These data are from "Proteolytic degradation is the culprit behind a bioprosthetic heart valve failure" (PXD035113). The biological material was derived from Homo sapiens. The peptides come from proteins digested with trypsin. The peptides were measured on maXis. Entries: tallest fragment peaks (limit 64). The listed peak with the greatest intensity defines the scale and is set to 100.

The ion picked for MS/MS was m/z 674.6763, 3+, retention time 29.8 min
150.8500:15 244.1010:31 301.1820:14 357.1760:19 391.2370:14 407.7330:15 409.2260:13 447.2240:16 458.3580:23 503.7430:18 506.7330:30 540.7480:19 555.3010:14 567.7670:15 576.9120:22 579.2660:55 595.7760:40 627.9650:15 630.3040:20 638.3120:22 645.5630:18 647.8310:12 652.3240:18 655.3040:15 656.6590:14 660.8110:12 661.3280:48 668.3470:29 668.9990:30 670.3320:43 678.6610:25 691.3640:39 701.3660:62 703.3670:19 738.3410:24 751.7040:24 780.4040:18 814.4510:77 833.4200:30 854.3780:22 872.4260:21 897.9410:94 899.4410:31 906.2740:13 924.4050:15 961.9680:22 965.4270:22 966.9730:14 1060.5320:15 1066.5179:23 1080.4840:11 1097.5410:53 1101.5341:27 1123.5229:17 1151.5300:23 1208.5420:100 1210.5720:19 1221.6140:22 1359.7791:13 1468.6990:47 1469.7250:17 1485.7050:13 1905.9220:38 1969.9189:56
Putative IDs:
#1 VQEAH(cam)LTEDQIFYFPK - very low
#2 VQEAHLTED(cam)QIFYFPK - very low
#3 VQEAHLTE(cam)DQIFYFPK - very low
The fragments leave the site open.
Measured neutral mass: 2021.007 Da
Labelled peaks, assuming the first:
mz,ion
357.1760,b3
391.2370,y3
407.7330,y6++
540.7480,b9++
595.7760,b10-H2O++
652.3240,b11-H2O++
661.3280,b11++
668.9990,precursor-NH3+++
701.3660,y5
814.4510,y6
833.4200,y13++
897.9410,y14++
961.9680,y15++
1080.4840,b9
1208.5420,b10
1468.6990,b12
1905.9220,y15-NH3